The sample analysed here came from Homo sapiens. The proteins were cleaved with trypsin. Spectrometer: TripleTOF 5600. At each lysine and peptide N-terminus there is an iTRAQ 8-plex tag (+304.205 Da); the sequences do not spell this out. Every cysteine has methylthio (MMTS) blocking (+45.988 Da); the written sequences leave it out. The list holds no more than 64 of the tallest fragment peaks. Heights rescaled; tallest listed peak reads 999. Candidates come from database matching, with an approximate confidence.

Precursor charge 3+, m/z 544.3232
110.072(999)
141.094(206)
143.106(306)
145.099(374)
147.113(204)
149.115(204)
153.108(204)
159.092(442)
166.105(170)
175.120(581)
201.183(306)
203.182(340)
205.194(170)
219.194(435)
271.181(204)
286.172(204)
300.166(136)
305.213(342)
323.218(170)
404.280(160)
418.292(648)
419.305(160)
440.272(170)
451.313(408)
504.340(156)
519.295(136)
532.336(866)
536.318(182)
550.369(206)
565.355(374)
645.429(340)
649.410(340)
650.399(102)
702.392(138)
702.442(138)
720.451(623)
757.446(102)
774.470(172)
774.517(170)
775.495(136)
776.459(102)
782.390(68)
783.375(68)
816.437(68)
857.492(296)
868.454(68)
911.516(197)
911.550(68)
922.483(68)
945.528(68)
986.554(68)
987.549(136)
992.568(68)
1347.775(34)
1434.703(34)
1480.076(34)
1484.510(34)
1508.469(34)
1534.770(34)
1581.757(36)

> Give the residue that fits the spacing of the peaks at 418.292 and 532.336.
The interval measures 114.044 and matches asparagine (N), residue mass 114.043.

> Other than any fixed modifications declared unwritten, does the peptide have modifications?
No, there is none to report.

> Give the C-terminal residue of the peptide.
Arginine, written R.

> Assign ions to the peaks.
  175.12 y(1)
  536.32 y(4)
  649.41 y(5)
  720.45 y(6)
  857.49 y(7)
  986.55 y(8)
  418.29 b(1)
  532.34 b(2)
  645.43 b(3)
  774.47 b(4)
  911.52 b(5)
  271.18 y(2)-NH3
  519.30 y(4)-NH3
  702.44 y(6)-H2O
  757.45 b(4)-NH3
  504.34 a(2)
  110.07 Imm-H
  305.21 tag ion

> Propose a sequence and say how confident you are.
INIEHALTFLR
Confidence in the match: high

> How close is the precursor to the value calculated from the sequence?
The error is -1.9 ppm relative to the theoretical m/z of 544.3243.

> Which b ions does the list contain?
b1, b2, b3, b4 and b5.

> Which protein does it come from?
Nesprin-2 (SYNE2, Q8WXH0), residues 92 to 102.

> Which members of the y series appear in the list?
y1, y4, y5, y6, y7 and y8.